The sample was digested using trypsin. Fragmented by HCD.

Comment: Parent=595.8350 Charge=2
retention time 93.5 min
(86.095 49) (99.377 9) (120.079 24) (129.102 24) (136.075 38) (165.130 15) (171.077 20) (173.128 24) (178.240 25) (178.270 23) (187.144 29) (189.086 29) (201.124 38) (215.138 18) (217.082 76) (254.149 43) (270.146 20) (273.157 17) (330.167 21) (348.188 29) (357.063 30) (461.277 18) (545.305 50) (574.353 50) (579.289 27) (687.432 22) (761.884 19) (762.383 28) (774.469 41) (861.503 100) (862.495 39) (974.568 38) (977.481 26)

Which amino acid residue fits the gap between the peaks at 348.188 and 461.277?
The observed gap, 113.089, agrees with the residue mass of leucine or isoleucine (L/I), 113.084.

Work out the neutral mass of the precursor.
That works out to 1189.655 Da: (m/z − 1.00728) × 2.

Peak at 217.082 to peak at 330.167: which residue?
Gap of 113.085 observed, consistent with residue mass 113.084 for leucine or isoleucine (L/I).

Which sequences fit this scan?
TDLSSILLNSK, near certain

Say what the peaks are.
immonium L/I 86.095
y1-H2O 129.102
internal LS-CO 173.128
a2 189.086
internal LS 201.124
b2 217.082
b3 330.167
y3 348.188
y4 461.277
y10 2+ 545.305
y5 574.353
y6 687.432
y7 774.469
y8 861.503